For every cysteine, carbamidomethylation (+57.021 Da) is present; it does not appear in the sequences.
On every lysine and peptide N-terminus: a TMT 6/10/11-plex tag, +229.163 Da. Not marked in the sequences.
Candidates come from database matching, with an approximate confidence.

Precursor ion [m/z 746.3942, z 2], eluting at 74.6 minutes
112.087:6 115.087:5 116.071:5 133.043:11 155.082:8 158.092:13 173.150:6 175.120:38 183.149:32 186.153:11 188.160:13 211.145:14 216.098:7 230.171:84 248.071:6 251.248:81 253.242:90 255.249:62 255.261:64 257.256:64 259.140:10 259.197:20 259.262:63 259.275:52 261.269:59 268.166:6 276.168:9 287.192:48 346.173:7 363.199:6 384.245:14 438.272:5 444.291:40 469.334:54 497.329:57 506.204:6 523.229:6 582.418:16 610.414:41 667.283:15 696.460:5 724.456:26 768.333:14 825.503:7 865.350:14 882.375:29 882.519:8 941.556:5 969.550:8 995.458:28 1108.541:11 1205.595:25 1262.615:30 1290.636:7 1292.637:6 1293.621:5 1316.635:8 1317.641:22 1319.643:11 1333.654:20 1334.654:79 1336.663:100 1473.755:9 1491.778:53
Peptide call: GPIINTGSCSTR (99%)
Mods: only the fixed ones | Mass error: +1.6 ppm | Bond coverage: 11 of 11 | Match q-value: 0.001 | From protein: Vitellogenin domain-containing protein (MGAL_10B076141, A0A8B6HLJ4) | Protein's organism: Mytilus galloprovincialis | Residues whose order the peaks leave open: none
Fragment ions: 230.17 [cleaved tag] | 497.33 [b3] | 469.33 [a3] | 1491.78 [prec] | 287.19 [b1] | 610.41 [b4] | 175.12 [y1] | 882.38 [y8] | 995.46 [y9] | 724.46 [b5] | 1205.60 [y11] | 259.20 [a1] | 582.42 [a4] | 667.28 [y6] | 768.33 [y7] | 384.25 [b2] | 865.35 [y8-NH3] | 158.09 [y1-NH3] | 133.04 [immonium C(cam)] | 1108.54 [y10] | 259.14 [y2-NH3] | 276.17 [y2] | 882.52 [b7] | 969.55 [b8] | 825.50 [b6] | 346.17 [y3-NH3] | 363.20 [y3] | 523.23 [y4] | 112.09 [immonium R-NH3] | 506.20 [y4-NH3] | 941.56 [a8] | 438.27 [internal PIIN] | 696.46 [a5]

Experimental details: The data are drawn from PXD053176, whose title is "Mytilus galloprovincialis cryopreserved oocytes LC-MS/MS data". Sample source (organism): Mytilus galloprovincialis. Recorded for this sample: material: oocytes; multiplexed conditions: seawater control, DMSO 1.5 M, ethylene glycol 1.5 M, each cryoprotectant with flash freezing or monitored slow freezing; fraction: 6. The protease here was trypsin. What were the spectra measured on? LTQ Orbitrap Elite.